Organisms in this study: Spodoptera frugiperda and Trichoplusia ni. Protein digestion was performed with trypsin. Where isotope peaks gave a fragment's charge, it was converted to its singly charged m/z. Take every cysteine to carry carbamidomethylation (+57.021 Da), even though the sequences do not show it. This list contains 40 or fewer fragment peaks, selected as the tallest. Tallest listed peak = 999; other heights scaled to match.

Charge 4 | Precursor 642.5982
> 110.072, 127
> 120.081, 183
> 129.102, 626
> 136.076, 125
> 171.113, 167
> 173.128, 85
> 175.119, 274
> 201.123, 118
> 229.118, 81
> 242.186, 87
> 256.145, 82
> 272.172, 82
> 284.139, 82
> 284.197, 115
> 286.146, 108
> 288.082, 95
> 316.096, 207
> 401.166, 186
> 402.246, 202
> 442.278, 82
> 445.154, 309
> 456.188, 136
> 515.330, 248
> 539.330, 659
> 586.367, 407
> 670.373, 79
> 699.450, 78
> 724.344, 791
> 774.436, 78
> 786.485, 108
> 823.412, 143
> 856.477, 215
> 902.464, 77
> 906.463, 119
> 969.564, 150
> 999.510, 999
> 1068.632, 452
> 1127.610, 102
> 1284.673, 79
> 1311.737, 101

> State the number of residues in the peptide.
23 residues in total.

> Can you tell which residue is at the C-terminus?
The residue is arginine (R).

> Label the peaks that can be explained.
175.12  y1 +R
402.25  y3 +VQ
515.33  y4 +L
586.37  y5 +A
699.45  y6 +L
786.49  y7 +S
171.11  b2 +IG
284.20  b3 +L
856.48  b8
969.56  b9 +I
1068.63  b10 +V
456.19  int PWGD
110.07  immonium H

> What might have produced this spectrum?
IGLIHGHQIVPWGDEESLALVQR [confident]

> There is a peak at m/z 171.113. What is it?
The peak at m/z 171.113 is the ion b2, which here means the first 2 residues (IG), charge 1+.